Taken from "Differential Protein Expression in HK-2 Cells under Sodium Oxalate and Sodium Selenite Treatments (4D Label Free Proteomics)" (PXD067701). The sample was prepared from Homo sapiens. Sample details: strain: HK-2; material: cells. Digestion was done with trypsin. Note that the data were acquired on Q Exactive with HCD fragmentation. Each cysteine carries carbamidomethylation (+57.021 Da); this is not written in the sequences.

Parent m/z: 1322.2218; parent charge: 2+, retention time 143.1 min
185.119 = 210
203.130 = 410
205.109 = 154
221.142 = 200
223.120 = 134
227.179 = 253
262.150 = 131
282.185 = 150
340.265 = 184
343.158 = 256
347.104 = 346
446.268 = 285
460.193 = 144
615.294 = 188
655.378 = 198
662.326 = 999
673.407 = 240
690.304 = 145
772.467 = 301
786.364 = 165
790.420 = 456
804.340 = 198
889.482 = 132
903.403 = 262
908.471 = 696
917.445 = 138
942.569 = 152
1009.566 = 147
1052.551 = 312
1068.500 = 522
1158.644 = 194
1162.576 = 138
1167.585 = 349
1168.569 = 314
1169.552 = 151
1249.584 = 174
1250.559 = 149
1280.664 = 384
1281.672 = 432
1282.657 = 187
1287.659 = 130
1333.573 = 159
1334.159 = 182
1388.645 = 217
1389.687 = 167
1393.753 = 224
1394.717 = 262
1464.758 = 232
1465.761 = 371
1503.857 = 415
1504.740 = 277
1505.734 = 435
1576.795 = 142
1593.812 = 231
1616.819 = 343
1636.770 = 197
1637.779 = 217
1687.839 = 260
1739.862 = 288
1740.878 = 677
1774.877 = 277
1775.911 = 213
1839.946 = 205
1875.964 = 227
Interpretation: ILLLDEATSALDTESEAVVQVALDK
Posterior probability: 90%
Next best: none close
Formula: C115H195N27O43; Error: +14.7 ppm; Cleavages seen: 10 of 24; Organism: Homo sapiens; Order not fixed by the main ion series: L4-A7, S9-A10, L11-T13, S15-E16, A17-V18, V19-V21, A22-K25
Peak labels: 446.268 y4 | 772.467 y7 | 942.569 y9 | 1158.644 y11 | 1287.659 y12 | 1616.819 y15 | 1774.877 y17 | 1875.964 y18 | 227.179 b2 | 340.265 b3 | 655.378 y6-H2O | 1009.566 b10-H2O